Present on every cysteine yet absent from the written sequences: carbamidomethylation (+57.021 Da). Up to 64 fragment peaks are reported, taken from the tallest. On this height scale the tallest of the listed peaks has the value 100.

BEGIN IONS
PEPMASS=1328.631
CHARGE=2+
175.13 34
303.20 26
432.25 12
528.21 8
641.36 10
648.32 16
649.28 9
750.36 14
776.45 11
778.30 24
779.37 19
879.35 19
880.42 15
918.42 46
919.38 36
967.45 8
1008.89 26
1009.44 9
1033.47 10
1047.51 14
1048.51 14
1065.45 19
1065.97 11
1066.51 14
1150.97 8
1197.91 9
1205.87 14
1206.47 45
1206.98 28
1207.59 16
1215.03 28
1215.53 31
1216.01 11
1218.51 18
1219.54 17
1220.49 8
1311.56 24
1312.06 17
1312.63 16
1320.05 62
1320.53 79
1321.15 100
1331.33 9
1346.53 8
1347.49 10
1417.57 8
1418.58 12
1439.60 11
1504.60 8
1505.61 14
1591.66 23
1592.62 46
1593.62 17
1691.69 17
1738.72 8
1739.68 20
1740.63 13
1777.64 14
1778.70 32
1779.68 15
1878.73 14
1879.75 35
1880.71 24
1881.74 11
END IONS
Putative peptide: LDQGNLHTSVSSAQGQDAAQSEEKR
P(correct): 99%
Elemental formula: C106H174N36O44 | Theoretical neutral mass: 2655.2485 Da | Share of listed intensity explained: 45% | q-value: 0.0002 | Protein match: Cornulin (CRNN, Q9UBG3) | Taxon: Homo sapiens | Observed mass: 2655.247 Da | Order not shown by the fragments: L1-D2, G4-N5, S9-V10, G15-Q16, S21-E22
Ion assignments:
mz,ion
175.13,y1
303.20,y2
432.25,y3
528.21,b5
641.36,b6
648.32,y5
750.36,a7
776.45,y6
778.30,b7
879.35,b8
918.42,y8
1008.89,y19++
1033.47,y9
1047.51,b10-H2O
1048.51,b10-NH3 or b21++
1065.45,b10
1150.97,y22++
1215.03,y23++
1218.51,y11
1219.54,y11 M+1
1320.05,precursor-H2O++
1320.53,precursor-NH3++
1346.53,y12
1417.57,y13
1504.60,y14
1591.66,y15
1738.72,b17
1777.64,y17
1878.73,y18

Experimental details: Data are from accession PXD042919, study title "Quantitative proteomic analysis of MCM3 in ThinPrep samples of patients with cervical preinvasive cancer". Sample source (organism): Homo sapiens. The sample: material: cervical cytology cells (ThinPrep liquid-based sample); method: Orbitrap Fusion Lumos, DDA. Enzyme: trypsin. Fragments were measured at unit resolution, so match them within 0.5 m/z.